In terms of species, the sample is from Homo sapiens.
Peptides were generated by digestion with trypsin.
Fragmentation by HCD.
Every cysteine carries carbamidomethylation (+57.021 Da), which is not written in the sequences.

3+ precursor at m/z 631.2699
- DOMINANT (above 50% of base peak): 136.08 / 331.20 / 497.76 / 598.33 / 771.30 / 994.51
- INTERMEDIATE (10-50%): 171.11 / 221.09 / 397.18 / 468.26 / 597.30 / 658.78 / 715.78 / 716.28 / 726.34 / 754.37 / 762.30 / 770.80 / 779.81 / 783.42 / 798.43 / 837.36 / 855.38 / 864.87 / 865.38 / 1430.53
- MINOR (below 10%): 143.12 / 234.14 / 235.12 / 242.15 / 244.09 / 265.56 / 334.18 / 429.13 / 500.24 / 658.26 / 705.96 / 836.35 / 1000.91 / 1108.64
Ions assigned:
  234.14 y(2)
  331.20 y(3)
  468.26 y(4)
  597.30 y(5)
  726.34 y(6)
  855.38 y(7)
  658.26 y(11)^2
  1430.53 y(12)
  715.78 y(12)^2
  779.81 y(13)^2
  836.35 y(14)^2
  864.87 y(15)^2
  221.09 b(2)
  334.18 b(3)
  837.36 y(7)-18
  770.80 y(13)-18^2
  771.30 y(13)-17^2
  762.30 b(7)-17
  143.12 GL-28 internal
  171.11 GL internal
  235.12 HP internal
  242.15 LQ internal
  244.09 QD internal
  136.08 imm. Y
ID: YGLQDSDEEEEEHPSK, 0.99
Error: +6.5 ppm | Protein match: Nuclear pore complex protein Nup98-Nup96 (NUP98, P52948) | Residues: 883-898 | Species: Homo sapiens | Observed mass: 1890.788 Da